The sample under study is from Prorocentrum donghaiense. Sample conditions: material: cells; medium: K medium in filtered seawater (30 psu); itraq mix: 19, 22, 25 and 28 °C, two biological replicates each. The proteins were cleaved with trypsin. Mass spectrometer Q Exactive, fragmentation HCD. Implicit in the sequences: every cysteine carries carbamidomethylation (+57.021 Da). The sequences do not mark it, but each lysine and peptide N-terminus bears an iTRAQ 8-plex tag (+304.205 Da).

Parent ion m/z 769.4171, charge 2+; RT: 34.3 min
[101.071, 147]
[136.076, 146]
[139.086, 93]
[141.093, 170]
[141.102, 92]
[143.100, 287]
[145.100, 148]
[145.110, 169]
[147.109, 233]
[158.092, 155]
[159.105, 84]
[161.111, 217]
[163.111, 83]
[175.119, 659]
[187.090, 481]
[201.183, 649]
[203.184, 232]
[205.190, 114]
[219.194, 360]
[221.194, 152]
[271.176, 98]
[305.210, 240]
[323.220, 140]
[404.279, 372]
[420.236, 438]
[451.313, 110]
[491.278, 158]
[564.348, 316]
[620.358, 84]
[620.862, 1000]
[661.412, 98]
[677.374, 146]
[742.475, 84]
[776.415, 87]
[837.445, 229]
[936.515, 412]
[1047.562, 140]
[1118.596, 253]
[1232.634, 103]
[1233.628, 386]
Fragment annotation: y1-17 (158.092) | y1 (175.119) | y2-17 (271.176) | whole tag (305.210) | b1 (420.236) | b2 (491.278) | y7 (776.415) | y10 (1047.562) | y11 (1118.596) | b10-18 (1232.634)
Best hit: DAGTISGMNVLR (90%)
Molecular formula: C57[13C]7H112N19[15N]O21S | Calculated mass: 1536.8237 Da | Intensity explained: 24% | Bond coverage: 4 of 11 | Stretches of unproven order: G3-I5, S6-L11